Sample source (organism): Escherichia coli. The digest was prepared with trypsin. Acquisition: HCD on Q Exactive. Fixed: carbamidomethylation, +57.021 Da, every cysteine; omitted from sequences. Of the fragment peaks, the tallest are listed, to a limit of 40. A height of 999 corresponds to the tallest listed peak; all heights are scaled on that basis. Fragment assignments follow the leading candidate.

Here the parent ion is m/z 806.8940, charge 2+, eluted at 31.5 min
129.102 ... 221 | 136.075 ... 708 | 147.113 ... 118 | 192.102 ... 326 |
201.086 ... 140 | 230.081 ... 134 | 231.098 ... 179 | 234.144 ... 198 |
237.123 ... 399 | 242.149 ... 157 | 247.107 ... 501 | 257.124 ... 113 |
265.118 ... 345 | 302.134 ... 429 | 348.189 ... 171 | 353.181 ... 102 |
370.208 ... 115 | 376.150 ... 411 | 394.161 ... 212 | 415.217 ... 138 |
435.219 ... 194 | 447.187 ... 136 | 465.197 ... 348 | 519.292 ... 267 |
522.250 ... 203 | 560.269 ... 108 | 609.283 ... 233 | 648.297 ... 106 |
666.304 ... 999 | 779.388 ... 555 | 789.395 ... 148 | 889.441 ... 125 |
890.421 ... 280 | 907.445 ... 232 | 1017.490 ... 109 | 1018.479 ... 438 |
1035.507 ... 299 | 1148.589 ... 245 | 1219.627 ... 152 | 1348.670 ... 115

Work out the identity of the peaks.
y1 = 147.11, y2 = 234.14, y3 = 348.19, y4 = 435.22, y5 = 522.25, y6 = 609.28, y7 = 666.30, y8 = 779.39, y9 = 907.45, y10 = 1035.51, y11 = 1148.59, y12 = 1219.63, y13 = 1348.67, b2 = 265.12, b3 = 394.16, b4 = 465.20, y1-H2O = 129.10, y7-H2O = 648.30, y9-H2O = 889.44, y9-NH3 = 890.42, y10-H2O = 1017.49, y10-NH3 = 1018.48, b2-H2O = 247.11, b3-H2O = 376.15, b4-H2O = 447.19, b5-H2O = 560.27, a2 = 237.12, internal EA = 201.09, internal TE = 231.10, internal LQ = 242.15, internal QQ = 257.12, internal TEA = 302.13, internal LQQ = 370.21, internal TEAL = 415.22, immonium Y = 136.08

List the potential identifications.
- YTEALQQIGSSSNSK [99%]

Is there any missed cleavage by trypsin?
None.

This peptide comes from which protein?
Protein QmcA (qmcA, P0AA55), residues 259 to 273.

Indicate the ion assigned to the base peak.
m/z 666.304 represents y7, namely the last 7 residues (GSSSNSK), charge 1+.